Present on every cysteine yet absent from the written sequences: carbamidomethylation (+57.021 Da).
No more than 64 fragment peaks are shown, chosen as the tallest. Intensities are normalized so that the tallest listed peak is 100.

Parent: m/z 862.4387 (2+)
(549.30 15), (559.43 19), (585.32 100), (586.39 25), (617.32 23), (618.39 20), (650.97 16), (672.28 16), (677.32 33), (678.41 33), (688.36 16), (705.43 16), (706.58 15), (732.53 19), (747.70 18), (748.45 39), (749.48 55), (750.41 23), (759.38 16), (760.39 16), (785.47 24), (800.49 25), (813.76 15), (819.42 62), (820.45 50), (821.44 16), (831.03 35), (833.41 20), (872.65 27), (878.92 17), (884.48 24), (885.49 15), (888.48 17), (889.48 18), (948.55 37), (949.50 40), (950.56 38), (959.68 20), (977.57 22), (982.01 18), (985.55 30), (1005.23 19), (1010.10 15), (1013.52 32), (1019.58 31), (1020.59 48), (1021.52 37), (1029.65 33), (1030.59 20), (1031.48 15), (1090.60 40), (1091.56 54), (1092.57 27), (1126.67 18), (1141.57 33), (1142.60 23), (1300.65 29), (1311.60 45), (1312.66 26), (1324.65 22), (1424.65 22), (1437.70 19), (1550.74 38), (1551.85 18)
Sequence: NSVLGYAAEAAEM(+15.99)ILR (confidence 90%)
Modifications: oxidation on M13
Elemental formula: C74H122N20O25S
Theoretical neutral mass: 1722.8611 Da
Precursor neutral mass: 1722.863 Da
Residues whose order the peaks leave open: N1-Y6, E12-R16
Fragment annotation: y7 = 819.42 | y10 = 1090.60 | y6 = 748.45 | y8 = 948.55 | y5 = 677.32 | y9 = 1019.58 | b6-NH3 = 617.32 | b9-NH3 = 888.48 | b7 = 705.43 | b8-NH3 = 759.38 | b7-NH3 = 688.36

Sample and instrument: Sample: Trypanosoma cruzi Dm28c. Affinity-purified proteins were run into 4–12% NuPAGE gel, silver-stained, excised and digested in-gel with trypsin; peptides were analysed by nano LC-MS/MS on C18 with an Orbitrap (data-dependent CID). Conditions of this sample: strain: Dm28c; genotype: wild type. Enzyme: trypsin. Spectra from LTQ Orbitrap XL ETD. Low-resolution MS/MS; allow 0.5 m/z on fragment masses.